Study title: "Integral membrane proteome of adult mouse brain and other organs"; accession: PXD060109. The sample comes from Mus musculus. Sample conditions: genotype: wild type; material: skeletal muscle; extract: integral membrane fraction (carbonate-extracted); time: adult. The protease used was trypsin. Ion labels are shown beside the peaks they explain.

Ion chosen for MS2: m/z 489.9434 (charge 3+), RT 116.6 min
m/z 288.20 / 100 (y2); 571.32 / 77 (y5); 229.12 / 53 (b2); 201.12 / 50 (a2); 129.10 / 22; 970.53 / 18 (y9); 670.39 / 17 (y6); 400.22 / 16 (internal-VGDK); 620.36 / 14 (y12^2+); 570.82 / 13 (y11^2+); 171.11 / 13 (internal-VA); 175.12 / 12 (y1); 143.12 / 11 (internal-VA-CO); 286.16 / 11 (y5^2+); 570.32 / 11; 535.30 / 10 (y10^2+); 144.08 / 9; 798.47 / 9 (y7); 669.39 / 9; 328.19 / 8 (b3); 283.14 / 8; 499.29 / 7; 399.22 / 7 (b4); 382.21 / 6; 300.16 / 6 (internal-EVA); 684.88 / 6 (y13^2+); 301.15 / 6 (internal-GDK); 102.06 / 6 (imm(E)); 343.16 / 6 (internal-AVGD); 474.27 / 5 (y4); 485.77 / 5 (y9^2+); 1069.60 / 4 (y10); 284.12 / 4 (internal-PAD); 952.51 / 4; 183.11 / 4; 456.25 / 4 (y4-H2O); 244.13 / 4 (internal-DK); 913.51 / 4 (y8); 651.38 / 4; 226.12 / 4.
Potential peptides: {"VEVAVGDKVPADIR": 0.50, "VEVAVGDKVPADLR": 0.50}